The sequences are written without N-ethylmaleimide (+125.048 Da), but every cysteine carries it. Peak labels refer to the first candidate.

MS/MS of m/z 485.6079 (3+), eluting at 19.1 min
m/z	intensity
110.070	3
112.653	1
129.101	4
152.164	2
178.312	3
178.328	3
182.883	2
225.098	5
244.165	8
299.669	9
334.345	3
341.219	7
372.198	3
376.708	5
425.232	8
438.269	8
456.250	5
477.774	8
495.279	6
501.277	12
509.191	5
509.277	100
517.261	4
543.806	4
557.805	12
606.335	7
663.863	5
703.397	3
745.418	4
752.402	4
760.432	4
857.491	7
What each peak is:
ion	m/z
y2	244.17
y3	341.22
y4	438.27
y8	760.43
y9	857.49
y10^2	477.77
b4	501.28
b5^2	299.67
b7	752.40
b7^2	376.71
b8^2	425.23
b10^2	509.28
b11^2	557.81
b12^2	606.34
y1-H2O	129.10
Sequence: RESKPPGPPAPPPK
Est. probability: 0.99
Formula: C66H107N19O18
Calculated mass: 1453.8041 Da
Precursor mass error: -1.6 ppm
Cleavages seen: 8 of 13
Observed mass: 1453.802 Da

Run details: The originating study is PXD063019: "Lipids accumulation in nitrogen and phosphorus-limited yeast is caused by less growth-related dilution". The study covers Yarrowia lipolytica and Rhodotorula toruloides. Experimental condition: strain: IFO0880; material: cells; method: label-free data-dependent acquisition, Orbitrap Fusion Lumos. The protein sample was treated with trypsin for digestion. Note that fragmentation was by HCD.